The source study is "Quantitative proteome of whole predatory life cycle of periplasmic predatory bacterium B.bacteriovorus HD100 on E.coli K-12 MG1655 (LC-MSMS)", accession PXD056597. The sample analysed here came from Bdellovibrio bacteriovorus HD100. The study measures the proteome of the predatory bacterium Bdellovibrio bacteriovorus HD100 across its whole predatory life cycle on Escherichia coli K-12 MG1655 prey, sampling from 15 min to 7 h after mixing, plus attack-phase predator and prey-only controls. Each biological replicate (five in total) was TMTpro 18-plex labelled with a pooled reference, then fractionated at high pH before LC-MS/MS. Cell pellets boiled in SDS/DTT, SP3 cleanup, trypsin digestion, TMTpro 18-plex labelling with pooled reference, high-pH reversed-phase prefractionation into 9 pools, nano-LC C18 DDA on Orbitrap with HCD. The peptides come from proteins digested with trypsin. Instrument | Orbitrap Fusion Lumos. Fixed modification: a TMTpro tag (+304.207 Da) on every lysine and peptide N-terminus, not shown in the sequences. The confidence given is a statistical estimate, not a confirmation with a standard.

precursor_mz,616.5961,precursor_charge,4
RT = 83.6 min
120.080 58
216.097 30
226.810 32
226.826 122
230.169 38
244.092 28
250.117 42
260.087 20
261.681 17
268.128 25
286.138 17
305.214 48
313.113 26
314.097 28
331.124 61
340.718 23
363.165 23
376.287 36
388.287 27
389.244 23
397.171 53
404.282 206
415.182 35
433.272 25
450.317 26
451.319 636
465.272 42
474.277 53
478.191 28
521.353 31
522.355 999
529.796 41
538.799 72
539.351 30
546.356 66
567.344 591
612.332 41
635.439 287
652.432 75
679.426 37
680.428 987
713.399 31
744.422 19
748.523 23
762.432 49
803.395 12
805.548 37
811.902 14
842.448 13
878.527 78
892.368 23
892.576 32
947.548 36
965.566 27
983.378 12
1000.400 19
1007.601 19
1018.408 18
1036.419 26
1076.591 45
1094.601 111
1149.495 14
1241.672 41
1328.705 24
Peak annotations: F immonium (120.080), int. SQ (216.097), int. QD (244.092), int. DSG (260.087), y(2)++ (261.681), int. PTS-H2O (268.128), int. PTS (286.138), whole tag (305.214), int. SQD-H2O (313.113), int. SQD (331.124), int. FSQ (363.165), a(1) (376.287), b(1) (404.282), int. PTSE (415.182), y(1) (451.319), int. FSQD (478.191), y(2) (522.355), a(2) (539.351), b(2) (567.344), p-NH3++++ (612.332), y(3) (635.439), a(3) (652.432), b(3) (680.428), y(4) (748.523), y(5) (805.548), b(5) (878.527), y(6) (892.576), b(6)-H2O (947.548), b(6) (965.566), y(7) (1007.601), b(7)-H2O (1076.591), b(7) (1094.601), b(8) (1241.672), b(9) (1328.705)
Best candidate: VYLPTSEFSQDSGLIAK (very high, 99%)
Molecular formula: C100[13C]14H181N21[15N]4O34
Matched intensity: 82%
Bonds covered: 15 of 16
Source protein: Uncharacterized protein (Bd2359, Q6MKM9)
Protein positions: 135-151
Taxon: Bdellovibrio bacteriovorus
Neutral mass: 2462.355 Da